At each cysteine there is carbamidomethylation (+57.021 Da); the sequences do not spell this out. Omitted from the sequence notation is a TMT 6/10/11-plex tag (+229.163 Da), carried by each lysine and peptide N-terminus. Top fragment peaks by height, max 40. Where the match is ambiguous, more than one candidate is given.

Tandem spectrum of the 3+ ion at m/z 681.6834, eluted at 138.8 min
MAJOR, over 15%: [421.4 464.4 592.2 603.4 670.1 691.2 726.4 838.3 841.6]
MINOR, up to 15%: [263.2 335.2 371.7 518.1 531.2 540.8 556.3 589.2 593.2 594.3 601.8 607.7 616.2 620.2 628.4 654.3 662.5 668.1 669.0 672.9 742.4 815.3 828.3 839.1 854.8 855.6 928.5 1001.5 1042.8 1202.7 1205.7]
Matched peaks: 603.4 (b(8)^2) | 838.3 (y(6)) | 592.2 (y(4)) | 726.4 (b(10)^2) | 464.4 (y(3)) | 691.2 (y(5)) | 841.6 (b(5)) | 421.4 (b(5)^2) | 742.4 (b(4)) | 601.8 (y(9)^2) | 335.2 (y(2)) | 1202.7 (y(9)) | 1042.8 (b(7)) | 556.3 (b(3)) | 593.2 (y(4)+i) | 1205.7 (b(8)) | 668.1 (b(9)-18^2) | 1001.5 (y(7)) | 928.5 (b(6)) | 839.1 (y(6)+i)
Call: VVQWVSNYFVQECR
Est. probability: 99%
Next best: none
Calculated mass: 2042.0247 Da | Precursor error: +1.8 ppm | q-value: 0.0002 | Taxon: Paratrimastix pyriformis | Order not shown by the fragments: V1-Q3, C13-R14

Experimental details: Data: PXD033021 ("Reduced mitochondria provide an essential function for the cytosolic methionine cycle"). Material from Paratrimastix pyriformis was analysed. Experimental condition: material: cells; tmt channels: differential centrifugation subcellular fractions (LOPIT). Proteolysis: trypsin. Note that the data were acquired on Orbitrap Fusion with CID fragmentation. The fragment scans are low resolution (about ±0.5 m/z).